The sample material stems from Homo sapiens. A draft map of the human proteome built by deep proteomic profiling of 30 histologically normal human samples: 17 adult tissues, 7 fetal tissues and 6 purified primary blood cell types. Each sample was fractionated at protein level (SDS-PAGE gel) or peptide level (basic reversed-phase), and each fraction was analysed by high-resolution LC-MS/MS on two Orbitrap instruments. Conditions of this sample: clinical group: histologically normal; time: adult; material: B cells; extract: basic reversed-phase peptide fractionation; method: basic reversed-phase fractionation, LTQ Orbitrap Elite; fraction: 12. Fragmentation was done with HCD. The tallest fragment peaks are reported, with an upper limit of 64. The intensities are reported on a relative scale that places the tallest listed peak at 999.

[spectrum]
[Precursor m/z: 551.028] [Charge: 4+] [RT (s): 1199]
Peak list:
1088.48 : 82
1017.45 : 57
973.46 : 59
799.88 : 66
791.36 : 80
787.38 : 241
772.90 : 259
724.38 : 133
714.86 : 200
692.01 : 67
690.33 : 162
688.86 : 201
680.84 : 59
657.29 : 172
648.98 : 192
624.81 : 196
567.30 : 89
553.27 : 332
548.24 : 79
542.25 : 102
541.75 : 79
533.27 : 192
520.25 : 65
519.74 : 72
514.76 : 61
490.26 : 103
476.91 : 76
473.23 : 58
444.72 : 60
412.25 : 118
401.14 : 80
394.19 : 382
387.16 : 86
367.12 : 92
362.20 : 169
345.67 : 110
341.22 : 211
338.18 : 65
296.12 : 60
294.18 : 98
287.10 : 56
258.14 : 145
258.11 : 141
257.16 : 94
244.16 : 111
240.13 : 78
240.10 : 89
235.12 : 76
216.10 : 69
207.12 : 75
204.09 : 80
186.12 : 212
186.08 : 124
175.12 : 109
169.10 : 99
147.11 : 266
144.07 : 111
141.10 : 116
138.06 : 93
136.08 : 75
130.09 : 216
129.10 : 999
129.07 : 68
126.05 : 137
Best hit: AGKDGNNPAKN[Deamidated]RDASTLQSQK
How sure: firm, 99%
Other contenders: n/a
Share of listed intensity explained: 46%
Protein match: High mobility group nucleosome-binding domain-containing protein 4 (HMGN4, O00479)
Measured neutral mass: 2200.083 Da
What each peak is:
y1-18 129.10
y1 147.11
y14^2 772.90
y1-17 130.09
y12^2 688.86
y11^2 624.81
y20^4 533.27
y18^3 648.98
b7 657.29
y3 362.20
y2-17 258.14
y13^2 724.38
y4 490.26
b3 257.16
y10^2 567.30
N[Deamidated]RD internal 387.16
b16-17^2 791.36
DGNN internal 401.14
b3-17 240.13
b2 129.07
b16^2 799.88
y4-17 473.23
DGN internal 287.10